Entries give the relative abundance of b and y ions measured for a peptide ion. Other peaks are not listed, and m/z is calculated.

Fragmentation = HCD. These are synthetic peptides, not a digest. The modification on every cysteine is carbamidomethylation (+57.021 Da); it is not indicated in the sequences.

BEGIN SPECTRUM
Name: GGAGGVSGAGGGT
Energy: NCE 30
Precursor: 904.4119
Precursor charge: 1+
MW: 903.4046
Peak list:
790.369: 6 [y11]
785.354: 12 [b12]
728.332: 12 [b11]
719.332: 15 [y10]
671.311: 18 [b10]
662.310: 8 [y9]
614.289: 37 [b9]
605.289: 11 [y8]
543.252: 22 [b8]
506.221: 100 [y7]
486.231: 38 [b7]
419.188: 39 [y6]
399.199: 30 [b6]
362.167: 9 [y5]
300.130: 40 [b5]
291.130: 22 [y4]
243.109: 18 [b4]
186.087: 5 [b3]
END SPECTRUM

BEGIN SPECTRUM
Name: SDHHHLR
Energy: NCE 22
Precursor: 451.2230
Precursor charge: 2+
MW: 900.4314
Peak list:
727.327: 7 [b6]
614.243: 4 [b5]
562.321: 30 [y4]
477.184: 10 [b4]
425.262: 23 [y3]
407.707: 4 [y6^2]
350.194: 100 [y5^2]
340.125: 15 [b3]
288.203: 7 [y2]
281.664: 6 [y4^2]
175.119: 10 [y1]
END SPECTRUM

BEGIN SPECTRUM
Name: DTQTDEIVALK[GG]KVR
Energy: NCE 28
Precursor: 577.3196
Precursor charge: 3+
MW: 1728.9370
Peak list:
1040.694: 2 [y8]
927.610: 9 [y7]
828.541: 11 [y6]
757.438: 60 [y12^2]
693.409: 100 [y11^2]
644.420: 5 [y4]
642.885: 28 [y10^2]
585.372: 9 [y9^2]
520.851: 8 [y8^2]
464.309: 8 [y7^2]
446.188: 2 [b4]
414.774: 6 [y6^2]
402.282: 3 [y3]
379.256: 2 [y5^2]
345.140: 2 [b3]
322.714: 1 [y4^2]
274.187: 3 [y2]
217.082: 17 [b2]
175.119: 3 [y1]
END SPECTRUM

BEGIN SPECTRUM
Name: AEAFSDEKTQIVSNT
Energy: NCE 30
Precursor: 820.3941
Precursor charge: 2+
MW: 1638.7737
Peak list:
1439.701: 6 [y13]
1368.664: 6 [y12]
1319.648: 16 [b12]
1221.596: 34 [y11]
1220.579: 22 [b11]
1134.564: 9 [y10]
1107.495: 17 [b10]
1019.537: 11 [y9]
979.437: 6 [b9]
890.494: 7 [y8]
878.389: 12 [b8]
762.399: 4 [y7]
760.865: 16 [b14^2]
750.294: 19 [b7]
621.251: 12 [b6]
611.302: 4 [y11^2]
554.251: 8 [b10^2]
506.225: 7 [b5]
420.209: 9 [y4]
419.193: 17 [b4]
321.140: 14 [y3]
272.124: 100 [b3]
234.108: 10 [y2]
201.087: 97 [b2]
120.066: 6 [y1]
END SPECTRUM